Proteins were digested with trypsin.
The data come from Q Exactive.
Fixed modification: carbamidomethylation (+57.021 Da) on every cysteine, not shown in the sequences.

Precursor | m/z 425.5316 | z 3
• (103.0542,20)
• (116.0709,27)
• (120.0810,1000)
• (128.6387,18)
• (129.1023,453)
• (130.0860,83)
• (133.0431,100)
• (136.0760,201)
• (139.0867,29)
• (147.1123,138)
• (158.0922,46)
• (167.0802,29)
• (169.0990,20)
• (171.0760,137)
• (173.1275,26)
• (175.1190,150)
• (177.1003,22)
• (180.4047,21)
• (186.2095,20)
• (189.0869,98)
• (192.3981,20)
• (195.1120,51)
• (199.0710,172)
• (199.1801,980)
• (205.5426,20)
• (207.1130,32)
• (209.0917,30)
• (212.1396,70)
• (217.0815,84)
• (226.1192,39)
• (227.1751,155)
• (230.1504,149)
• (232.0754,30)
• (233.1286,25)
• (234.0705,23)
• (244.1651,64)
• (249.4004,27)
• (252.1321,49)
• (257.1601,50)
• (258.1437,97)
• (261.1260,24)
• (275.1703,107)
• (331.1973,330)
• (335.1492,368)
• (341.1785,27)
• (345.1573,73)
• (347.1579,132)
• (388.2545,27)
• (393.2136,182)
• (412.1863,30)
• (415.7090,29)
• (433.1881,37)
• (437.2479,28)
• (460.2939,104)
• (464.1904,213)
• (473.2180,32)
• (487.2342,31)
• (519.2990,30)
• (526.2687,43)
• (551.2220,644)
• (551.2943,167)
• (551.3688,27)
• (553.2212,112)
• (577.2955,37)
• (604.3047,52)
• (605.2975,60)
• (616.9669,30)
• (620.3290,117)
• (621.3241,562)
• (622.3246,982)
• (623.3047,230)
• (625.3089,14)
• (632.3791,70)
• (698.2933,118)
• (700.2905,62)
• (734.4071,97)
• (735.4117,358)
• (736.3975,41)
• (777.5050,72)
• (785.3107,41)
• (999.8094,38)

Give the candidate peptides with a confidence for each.
TKYPSFSECR 0.99

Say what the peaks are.
120.0810 is immonium F, 551.2220 is y4, 335.1492 is y2, 464.1904 is y3, 136.0760 is immonium Y, 393.2136 is b3, 175.1190 is y1, 230.1504 is b2, 698.2933 is y5, 133.0431 is immonium C(cam), 212.1396 is b2-H2O, 158.0922 is y1-NH3, 785.3107 is y6, 577.2955 is b5

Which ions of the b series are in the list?
b2, b3 and b5.

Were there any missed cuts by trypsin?
The enzyme failed to cut after K2, giving a count of 1.

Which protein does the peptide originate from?
GH20441p (Dmel\CG4691, Q9V3K5), residues 221 to 230.

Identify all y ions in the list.
y1, y2, y3, y4, y5 and y6.